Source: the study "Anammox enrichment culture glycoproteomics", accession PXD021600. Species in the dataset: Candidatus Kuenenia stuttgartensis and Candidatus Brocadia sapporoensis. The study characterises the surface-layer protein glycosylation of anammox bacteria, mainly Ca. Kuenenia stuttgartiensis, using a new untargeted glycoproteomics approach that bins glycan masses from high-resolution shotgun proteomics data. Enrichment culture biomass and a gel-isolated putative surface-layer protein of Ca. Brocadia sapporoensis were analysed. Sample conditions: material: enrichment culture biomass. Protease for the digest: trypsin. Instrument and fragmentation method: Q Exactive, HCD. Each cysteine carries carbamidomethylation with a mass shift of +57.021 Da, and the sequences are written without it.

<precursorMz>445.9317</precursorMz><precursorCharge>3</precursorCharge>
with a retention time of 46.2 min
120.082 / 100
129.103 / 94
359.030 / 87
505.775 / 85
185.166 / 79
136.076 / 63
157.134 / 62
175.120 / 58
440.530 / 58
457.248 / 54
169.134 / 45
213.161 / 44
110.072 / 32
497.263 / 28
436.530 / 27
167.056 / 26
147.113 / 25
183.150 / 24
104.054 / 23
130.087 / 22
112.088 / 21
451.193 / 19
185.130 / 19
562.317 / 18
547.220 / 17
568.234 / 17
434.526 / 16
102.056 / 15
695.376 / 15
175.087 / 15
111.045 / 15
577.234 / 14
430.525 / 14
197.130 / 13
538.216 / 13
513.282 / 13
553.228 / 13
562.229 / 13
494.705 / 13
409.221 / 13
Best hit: IVIPPLNEERR [highly likely]
PTMs: none
Error: +4.7 ppm
Intensity explained: 30%
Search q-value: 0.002
Protein match: Ribosome-recycling factor (rrf, Q1Q2J2)
Protein positions: 101-111
Precursor neutral mass: 1334.773 Da
Order not shown by the fragments: I1-V2, P5-R10
Assigned peaks: 175.120 y1; 457.248 y7^2+; 505.775 y8^2+; 562.317 y9^2+; 213.161 b2; 497.263 y8-NH3^2+; 185.166 a2; 102.056 imm(E); 112.088 imm(R-NH3)